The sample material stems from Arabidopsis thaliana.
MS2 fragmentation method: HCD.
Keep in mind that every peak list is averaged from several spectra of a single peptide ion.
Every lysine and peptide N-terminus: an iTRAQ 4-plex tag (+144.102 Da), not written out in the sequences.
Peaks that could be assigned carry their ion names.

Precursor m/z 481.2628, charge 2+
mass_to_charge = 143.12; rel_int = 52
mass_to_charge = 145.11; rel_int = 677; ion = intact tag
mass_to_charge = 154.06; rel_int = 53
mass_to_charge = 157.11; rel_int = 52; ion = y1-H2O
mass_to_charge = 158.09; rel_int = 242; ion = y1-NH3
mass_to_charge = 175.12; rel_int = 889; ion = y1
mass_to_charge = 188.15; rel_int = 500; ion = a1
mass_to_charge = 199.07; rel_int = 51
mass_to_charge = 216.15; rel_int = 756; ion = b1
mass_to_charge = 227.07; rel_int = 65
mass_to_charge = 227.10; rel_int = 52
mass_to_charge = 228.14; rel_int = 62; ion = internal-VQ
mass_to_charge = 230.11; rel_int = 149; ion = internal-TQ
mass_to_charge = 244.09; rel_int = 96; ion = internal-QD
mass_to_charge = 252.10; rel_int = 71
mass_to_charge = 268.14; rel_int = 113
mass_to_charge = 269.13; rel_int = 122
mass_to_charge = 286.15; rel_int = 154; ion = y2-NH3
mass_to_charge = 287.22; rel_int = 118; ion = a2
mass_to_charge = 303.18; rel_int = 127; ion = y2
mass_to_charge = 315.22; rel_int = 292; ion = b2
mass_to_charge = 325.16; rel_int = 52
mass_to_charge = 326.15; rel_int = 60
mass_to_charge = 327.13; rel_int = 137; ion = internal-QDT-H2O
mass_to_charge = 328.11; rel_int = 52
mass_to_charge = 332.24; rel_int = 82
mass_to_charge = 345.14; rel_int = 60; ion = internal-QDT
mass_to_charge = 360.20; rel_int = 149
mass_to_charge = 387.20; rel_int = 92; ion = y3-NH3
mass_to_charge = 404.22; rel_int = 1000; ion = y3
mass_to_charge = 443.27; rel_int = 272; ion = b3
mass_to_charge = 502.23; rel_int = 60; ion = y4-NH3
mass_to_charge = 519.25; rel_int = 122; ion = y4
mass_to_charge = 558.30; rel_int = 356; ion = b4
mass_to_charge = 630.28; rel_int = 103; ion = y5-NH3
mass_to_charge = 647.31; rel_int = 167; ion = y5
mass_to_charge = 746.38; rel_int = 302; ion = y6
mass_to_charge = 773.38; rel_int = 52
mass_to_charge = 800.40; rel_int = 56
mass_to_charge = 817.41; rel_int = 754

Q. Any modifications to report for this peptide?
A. The answer is no.

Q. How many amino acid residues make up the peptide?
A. Residues: 7.

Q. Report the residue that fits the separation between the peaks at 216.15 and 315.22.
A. The gap is 99.07, which matches valine (V), residue mass 99.07.

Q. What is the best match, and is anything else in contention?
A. AVQDTQR 0.99

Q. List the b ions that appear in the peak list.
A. b1, b2, b3 and b4.

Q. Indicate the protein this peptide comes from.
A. Probable plastid-lipid-associated protein 10, chloroplastic (PAP10, Q8W4F1), residues 70 to 76.